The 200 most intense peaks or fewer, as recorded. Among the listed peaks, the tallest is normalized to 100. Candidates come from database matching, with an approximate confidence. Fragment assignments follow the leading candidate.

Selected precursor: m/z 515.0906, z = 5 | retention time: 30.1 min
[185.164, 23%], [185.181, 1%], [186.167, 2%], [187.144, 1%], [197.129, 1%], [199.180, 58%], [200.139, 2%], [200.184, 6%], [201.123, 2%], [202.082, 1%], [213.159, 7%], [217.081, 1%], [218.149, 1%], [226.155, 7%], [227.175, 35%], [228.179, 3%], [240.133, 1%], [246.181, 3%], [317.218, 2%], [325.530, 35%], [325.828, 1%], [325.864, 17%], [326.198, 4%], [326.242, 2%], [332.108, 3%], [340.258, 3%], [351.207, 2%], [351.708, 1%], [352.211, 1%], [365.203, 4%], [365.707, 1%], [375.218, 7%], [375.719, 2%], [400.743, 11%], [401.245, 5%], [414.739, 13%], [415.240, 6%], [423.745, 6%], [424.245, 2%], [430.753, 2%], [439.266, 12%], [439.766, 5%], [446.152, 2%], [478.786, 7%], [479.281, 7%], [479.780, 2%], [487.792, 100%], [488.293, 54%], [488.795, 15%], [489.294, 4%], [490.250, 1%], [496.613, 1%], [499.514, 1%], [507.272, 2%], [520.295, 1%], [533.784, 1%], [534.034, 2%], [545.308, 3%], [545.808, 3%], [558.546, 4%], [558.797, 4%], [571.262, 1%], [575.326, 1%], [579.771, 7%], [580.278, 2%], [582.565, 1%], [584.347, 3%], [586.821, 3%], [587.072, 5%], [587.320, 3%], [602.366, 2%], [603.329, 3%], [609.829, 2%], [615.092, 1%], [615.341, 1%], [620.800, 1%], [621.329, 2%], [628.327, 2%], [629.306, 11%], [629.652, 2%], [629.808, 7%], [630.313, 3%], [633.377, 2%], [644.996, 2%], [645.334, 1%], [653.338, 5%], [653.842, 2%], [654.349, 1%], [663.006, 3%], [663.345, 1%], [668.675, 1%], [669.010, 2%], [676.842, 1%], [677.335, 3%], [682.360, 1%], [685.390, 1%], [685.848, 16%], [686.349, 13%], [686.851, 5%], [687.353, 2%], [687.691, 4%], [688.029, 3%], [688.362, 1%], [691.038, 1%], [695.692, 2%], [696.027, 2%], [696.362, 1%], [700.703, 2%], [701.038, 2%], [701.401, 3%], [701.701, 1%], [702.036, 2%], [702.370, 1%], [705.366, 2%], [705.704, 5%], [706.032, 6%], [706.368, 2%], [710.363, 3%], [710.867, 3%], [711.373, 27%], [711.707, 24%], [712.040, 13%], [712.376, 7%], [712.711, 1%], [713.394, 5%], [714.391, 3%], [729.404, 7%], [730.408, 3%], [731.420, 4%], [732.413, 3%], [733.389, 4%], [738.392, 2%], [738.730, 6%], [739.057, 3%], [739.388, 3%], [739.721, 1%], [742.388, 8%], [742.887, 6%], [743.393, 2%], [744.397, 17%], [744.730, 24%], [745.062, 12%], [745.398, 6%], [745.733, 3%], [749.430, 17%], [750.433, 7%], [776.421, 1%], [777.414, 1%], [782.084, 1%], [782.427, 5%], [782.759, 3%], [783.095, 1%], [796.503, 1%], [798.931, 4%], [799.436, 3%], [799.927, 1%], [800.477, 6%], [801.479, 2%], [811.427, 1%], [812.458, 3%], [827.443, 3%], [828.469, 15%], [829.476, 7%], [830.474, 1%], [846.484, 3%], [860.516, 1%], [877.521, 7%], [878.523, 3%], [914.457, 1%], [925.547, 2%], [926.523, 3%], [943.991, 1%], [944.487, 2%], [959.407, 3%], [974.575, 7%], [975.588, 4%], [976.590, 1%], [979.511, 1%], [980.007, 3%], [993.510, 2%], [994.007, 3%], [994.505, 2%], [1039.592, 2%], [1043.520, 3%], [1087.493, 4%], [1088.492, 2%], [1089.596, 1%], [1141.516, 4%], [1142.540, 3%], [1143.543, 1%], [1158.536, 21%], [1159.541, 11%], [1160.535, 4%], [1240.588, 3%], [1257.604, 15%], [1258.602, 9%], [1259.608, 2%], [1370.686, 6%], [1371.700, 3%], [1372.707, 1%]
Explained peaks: {"246.181": "y2 +VK", "317.218": "y3 +A", "602.366": "y5 +RE", "749.430": "y6 +F", "375.218": "y6++", "877.521": "y7 +K", "439.266": "y7++", "974.575": "y8 +P", "487.792": "y8++", "325.530": "y8+++", "1089.596": "y9 +D", "545.308": "y9++", "609.829": "y10++ +E", "653.338": "y11++ +S", "710.363": "y12++ +N", "644.996": "y16+++", "687.691": "y17+++ +K", "711.373": "y18+++ +A", "744.397": "y19+++ +V", "782.084": "y20+++ +L", "227.175": "b2 +IL", "340.258": "b3 +L", "633.377": "b11++", "798.931": "b14++ +SED", "584.347": "y5-H2O", "731.420": "y6-H2O", "430.753": "y7-NH3++", "478.786": "y8-H2O++", "479.281": "y8-NH3++", "199.180": "a2", "185.164": "internal LV-CO", "200.139": "internal AK", "202.082": "internal NS", "213.159": "internal LV", "217.081": "internal SE", "226.155": "internal PK", "326.242": "internal LLV", "332.108": "internal SED", "446.152": "internal NSED", "729.404": "internal PKFREA", "186.167": "internal LV-CO 13C", "200.184": "a2 13C", "228.179": "b2 13C", "325.864": "y8+++ 13C", "326.198": "y8+++ 13C2", "375.719": "y6++ 13C", "439.766": "y7++ 13C", "479.780": "y8-NH3++ 13C", "488.293": "y8++ 13C", "488.795": "y8++ 13C2", "489.294": "y8++ 13C3", "545.808": "y9++ 13C", "645.334": "y16+++ 13C", "653.842": "y11++ 13C", "654.349": "y11++ 13C2", "688.029": "y17+++ 13C", "688.362": "y17+++ 13C2", "710.867": "y12++ 13C", "711.707": "y18+++ 13C", "712.040": "y18+++ 13C2", "712.376": "y18+++ 13C3", "730.408": "internal PKFREA 13C", "744.730": "y19+++ 13C", "745.062": "y19+++ 13C2", "745.398": "y19+++ 13C3", "750.433": "y6 13C", "799.436": "b14++ 13C", "878.523": "y7 13C"}
Top hit: ILLVAKREVENSEDPKFREAVK via the M+1 peak (0.90)
Modifications: none | Formula: C114H192N32O35 | Calculated monoisotopic mass: 2569.4228 Da | Intensity explained: 60% | Bond coverage: 15 of 21 | Source protein: Vinculin (VCL, P18206) | Position in protein: 763-784 | Neutral mass: 2570.417 Da (M+1 peak) | Order taken from the database: R7-E10, R18-E19, V21-K22

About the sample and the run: The sample is from Homo sapiens. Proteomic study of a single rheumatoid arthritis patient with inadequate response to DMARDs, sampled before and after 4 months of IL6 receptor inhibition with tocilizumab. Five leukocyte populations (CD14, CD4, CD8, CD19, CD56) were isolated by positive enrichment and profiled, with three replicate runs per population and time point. Digested with trypsin. Which fragmentation method? HCD.